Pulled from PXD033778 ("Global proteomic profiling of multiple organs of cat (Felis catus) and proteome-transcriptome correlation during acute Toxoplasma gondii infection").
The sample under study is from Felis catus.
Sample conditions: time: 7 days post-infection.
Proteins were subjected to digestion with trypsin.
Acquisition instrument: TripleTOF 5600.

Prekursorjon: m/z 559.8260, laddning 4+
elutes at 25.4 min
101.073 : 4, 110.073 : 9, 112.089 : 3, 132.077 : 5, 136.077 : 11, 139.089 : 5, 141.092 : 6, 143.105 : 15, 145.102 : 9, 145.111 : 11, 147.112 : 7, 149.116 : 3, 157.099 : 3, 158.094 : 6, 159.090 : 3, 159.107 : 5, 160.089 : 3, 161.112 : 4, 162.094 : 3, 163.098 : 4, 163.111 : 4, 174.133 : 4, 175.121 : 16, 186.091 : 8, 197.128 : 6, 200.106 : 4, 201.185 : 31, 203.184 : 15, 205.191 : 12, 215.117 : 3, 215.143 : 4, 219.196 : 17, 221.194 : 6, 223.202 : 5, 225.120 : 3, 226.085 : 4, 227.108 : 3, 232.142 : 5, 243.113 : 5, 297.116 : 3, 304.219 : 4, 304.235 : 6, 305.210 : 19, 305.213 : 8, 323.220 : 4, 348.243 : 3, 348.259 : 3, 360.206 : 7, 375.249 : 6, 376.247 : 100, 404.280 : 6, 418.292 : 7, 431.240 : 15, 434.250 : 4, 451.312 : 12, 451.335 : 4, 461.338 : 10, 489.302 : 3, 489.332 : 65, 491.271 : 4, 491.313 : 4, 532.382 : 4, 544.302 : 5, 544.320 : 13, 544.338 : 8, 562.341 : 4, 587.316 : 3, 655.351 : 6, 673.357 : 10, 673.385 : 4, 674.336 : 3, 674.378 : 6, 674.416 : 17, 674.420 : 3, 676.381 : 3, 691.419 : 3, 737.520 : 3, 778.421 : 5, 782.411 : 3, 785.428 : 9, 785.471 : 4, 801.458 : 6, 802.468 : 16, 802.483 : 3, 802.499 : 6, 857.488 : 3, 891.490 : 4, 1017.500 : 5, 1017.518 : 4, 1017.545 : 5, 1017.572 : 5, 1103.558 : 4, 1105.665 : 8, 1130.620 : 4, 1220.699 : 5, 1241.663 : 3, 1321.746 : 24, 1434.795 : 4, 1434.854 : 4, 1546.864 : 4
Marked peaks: 158.09 y1-NH3; 175.12 y1; 215.12 y2-NH3; 232.14 y2; 305.21 tag ion; 348.26 a1; 360.21 y3; 376.25 b1; 431.24 y4; 461.34 a2; 489.33 b2; 532.38 a3; 544.32 y5; 544.34 y7-H2O++; 655.35 y6-H2O; 673.36 y6; 674.42 b4; 778.42 internal TDK[+304.2054]E; 802.47 b5; 1105.67 y7; 1220.70 y8; 1321.75 y9; 1434.80 y10
Best candidate: [+304.2054]-ALANQLTDK[+304.2054]ELAQGR
Reliability: 0.99
Calculated monoisotopic mass: 2235.2797 Da | Intensity explained: 44% | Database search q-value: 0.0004 | From protein: Malic enzyme (ME2, A0ABI7XDN3) | Protein's organism: Felis catus | Residues the ladder does not order: A3-N4